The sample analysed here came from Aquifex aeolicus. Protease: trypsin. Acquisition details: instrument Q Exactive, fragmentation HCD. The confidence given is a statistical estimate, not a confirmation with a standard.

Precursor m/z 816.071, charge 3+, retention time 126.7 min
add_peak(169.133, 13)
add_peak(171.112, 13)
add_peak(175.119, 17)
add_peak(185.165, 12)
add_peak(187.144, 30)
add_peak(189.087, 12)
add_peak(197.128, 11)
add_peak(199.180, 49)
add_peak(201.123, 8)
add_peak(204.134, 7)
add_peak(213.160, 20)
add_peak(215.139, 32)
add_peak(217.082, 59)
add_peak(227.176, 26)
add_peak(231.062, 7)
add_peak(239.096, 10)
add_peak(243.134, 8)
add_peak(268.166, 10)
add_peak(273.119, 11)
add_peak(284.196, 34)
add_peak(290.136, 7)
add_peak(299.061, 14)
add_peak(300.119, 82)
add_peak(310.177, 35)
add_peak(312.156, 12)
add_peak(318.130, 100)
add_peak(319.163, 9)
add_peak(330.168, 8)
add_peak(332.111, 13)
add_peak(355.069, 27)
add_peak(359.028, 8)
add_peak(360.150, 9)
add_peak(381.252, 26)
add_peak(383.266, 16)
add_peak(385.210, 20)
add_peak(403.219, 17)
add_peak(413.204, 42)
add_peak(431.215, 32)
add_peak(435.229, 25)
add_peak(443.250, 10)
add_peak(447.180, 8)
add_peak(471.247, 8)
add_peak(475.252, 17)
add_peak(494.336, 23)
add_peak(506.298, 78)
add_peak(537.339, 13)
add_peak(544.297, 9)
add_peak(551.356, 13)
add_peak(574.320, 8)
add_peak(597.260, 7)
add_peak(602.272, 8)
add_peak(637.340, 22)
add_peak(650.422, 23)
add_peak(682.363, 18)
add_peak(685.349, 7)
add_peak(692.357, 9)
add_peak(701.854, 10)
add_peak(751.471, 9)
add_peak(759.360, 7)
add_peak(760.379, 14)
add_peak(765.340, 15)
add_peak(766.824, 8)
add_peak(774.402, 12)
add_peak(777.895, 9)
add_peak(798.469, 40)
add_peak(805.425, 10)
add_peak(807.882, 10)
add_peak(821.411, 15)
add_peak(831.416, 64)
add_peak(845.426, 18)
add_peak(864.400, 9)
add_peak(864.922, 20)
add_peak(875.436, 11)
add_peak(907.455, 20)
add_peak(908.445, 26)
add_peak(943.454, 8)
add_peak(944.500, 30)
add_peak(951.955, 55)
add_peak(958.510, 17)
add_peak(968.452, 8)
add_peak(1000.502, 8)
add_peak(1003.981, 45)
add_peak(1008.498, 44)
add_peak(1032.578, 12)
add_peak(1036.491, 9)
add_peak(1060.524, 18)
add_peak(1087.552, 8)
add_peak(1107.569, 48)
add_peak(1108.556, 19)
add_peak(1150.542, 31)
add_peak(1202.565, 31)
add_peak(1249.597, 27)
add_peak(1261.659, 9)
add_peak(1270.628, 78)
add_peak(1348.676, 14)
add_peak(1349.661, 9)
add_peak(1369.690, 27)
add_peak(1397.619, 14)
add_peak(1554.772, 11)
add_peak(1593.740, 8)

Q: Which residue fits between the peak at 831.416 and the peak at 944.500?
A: A residue mass of 113.084, that of leucine or isoleucine (L/I), matches the observed gap of 113.084.

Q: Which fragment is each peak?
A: 169.133 [internal PV-CO], 171.112 [internal IG], 187.144 [internal TI-CO], 189.087 [a2], 197.128 [internal PV], 199.180 [internal IL-CO], 201.123 [internal LS], 215.139 [internal TI], 217.082 [b2], 227.176 [internal IL], 273.119 [internal SGQ], 290.136 [a3], 300.119 [b3-H2O], 310.177 [y2], 312.156 [internal DTI-H2O], 318.130 [b3], 330.168 [internal DTI], 360.150 [internal SSGQ], 403.219 [a4], 413.204 [b4-H2O], 431.215 [b4], 443.250 [internal DTIL], 506.298 [y4], 544.297 [b5], 637.340 [y5], 685.349 [y11 2+], 774.402 [y6], 777.895 [y13 2+], 821.411 [y14 2+], 831.416 [y7], 864.922 [y15 2+], 908.445 [y16 2+], 943.454 [y17-NH3 2+], 944.500 [y8], 951.955 [y17 2+], 1008.498 [y18 2+], 1060.524 [b20-NH3 2+], 1107.569 [y9], 1150.542 [b21 2+], 1270.628 [y10], 1369.690 [y11], 1554.772 [y13]

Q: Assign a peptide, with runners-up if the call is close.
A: TDTILSSSSGQVYYIGHMPVYK
Assignment confidence: almost certain, 99%
Looks chimeric with: DDTVDELYHQLER, charge 2, m/z 816.88; its peaks: 175.119 [y1], 231.062 [b2], 332.111 [b3], 682.363 [y5], 845.426 [y6], 958.510 [y7], 1087.552 [y8]